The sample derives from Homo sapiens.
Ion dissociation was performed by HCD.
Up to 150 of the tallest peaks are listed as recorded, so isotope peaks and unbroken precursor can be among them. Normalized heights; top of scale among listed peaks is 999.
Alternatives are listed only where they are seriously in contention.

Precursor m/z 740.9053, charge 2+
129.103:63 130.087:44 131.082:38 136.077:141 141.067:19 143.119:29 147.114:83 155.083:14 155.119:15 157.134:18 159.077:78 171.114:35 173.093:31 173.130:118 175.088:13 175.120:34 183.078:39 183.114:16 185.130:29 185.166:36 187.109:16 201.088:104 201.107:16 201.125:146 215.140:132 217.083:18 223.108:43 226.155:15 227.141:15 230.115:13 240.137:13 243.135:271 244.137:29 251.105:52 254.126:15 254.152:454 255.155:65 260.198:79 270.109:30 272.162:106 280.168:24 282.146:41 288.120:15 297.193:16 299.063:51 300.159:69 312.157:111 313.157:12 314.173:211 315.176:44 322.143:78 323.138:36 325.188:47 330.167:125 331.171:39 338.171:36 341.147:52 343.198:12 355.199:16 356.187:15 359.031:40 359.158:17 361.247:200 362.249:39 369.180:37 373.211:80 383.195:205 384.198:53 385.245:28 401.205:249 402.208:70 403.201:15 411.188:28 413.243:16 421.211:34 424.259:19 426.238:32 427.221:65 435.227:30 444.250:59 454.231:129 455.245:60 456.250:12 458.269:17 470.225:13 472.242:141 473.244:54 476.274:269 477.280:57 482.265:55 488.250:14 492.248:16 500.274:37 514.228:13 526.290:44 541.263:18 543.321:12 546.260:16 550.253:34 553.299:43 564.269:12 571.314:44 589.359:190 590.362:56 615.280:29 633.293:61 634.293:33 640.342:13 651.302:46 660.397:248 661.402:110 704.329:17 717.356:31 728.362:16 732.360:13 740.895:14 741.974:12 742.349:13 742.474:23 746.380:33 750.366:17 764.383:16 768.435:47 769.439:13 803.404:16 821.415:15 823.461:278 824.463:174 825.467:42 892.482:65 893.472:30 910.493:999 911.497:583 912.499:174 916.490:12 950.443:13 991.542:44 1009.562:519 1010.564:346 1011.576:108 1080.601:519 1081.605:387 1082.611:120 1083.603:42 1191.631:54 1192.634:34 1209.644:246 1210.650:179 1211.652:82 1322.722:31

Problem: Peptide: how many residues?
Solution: Length: 14 residues.

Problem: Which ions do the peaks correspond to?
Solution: 129.103 is y1-H2O, 130.087 is y1-NH3, 131.082 is a2, 136.077 is immonium Y, 141.067 is b2-H2O, 143.119 is internal AV-CO, 147.114 is y1, 157.134 is internal AI-CO, 159.077 is b2, 171.114 is internal AV, 173.093 is internal EA-CO, 173.130 is internal SL-CO, 183.078 is internal EA-H2O, 183.114 is internal SL-H2O, 185.130 is internal AI, 187.109 is internal VS, 201.088 is internal EA, 201.125 is internal SL, 215.140 is internal TL, 217.083 is internal DT, 223.108 is internal SY-CO, 243.135 is internal LE, 244.137 is internal LE isotope, 251.105 is internal SY, 254.152 is b3-H2O, 255.155 is b3-H2O isotope, 260.198 is y2, 272.162 is b3, 282.146 is internal EAV-H2O, 300.159 is internal EAV, 312.157 is internal SLE-H2O, 314.173 is internal LEA, 315.176 is internal LEA isotope, 322.143 is internal SYA, 330.167 is internal SLE, 331.171 is internal SLE isotope, 361.247 is y3, 362.249 is y3 isotope, 373.211 is a4, 383.195 is b4-H2O, 384.198 is b4-H2O isotope, 401.205 is b4, 402.208 is b4 isotope, 413.243 is internal LEAV, 421.211 is internal AVSY, 435.227 is internal SYAI, 444.250 is a5, 454.231 is b5-H2O, 458.269 is y4-H2O, 472.242 is b5, 473.244 is b5 isotope, 476.274 is y4, 477.280 is y4 isotope, 553.299 is b6-H2O, 571.314 is b6, 589.359 is y5, 590.362 is y5 isotope, 660.397 is y6, 661.402 is y6 isotope, 803.404 is b8-H2O, 821.415 is b8, 823.461 is y7, 824.463 is y7 isotope, 825.467 is y7 2nd isotope, 892.482 is y8-H2O, 893.472 is y8-NH3, 910.493 is y8, 911.497 is y8 isotope, 912.499 is y8 2nd isotope, 1009.562 is y9, 1010.564 is y9 isotope, 1011.576 is y9 2nd isotope, 1080.601 is y10, 1081.605 is y10 isotope, 1082.611 is y10 2nd isotope, 1191.631 is y11-H2O, 1192.634 is y11-H2O isotope, 1209.644 is y11, 1210.650 is y11 isotope, 1211.652 is y11 2nd isotope, 1322.722 is y12

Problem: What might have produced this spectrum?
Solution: ASLEAVSYAIDTLK - near certain, 99%